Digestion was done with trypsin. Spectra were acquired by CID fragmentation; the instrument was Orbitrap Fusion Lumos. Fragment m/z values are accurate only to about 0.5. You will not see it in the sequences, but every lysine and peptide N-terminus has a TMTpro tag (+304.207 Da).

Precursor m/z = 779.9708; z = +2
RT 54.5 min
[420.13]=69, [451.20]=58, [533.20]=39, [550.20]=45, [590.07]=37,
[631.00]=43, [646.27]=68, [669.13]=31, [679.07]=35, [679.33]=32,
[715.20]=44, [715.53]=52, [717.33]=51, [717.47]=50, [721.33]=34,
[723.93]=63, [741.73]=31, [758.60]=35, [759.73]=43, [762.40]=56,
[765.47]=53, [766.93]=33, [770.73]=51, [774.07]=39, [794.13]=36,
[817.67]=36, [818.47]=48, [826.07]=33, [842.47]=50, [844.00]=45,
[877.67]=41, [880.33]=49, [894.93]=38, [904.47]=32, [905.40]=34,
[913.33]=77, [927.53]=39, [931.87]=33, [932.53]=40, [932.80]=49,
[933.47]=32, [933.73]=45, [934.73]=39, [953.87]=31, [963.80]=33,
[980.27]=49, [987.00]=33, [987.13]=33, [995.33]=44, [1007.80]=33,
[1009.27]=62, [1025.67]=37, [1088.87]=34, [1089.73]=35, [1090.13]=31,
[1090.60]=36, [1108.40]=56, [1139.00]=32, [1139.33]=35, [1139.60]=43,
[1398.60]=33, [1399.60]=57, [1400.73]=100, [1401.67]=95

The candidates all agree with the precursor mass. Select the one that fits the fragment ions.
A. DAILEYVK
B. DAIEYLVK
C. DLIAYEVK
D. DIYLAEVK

The answer is DLIAYEVK, option C. Per candidate, the matched b and y ions number 8 for A, 7 for B, 13 for C and 9 for D.

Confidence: 99%
Marked peaks:
913.33	y5
420.13	b1
646.27	b3
451.20	y1
1108.40	b7
717.33	b4
770.73	precursor-H2O 2+
842.47	y4
880.33	b5
550.20	y2
1139.60	y7
533.20	b2
679.33	y3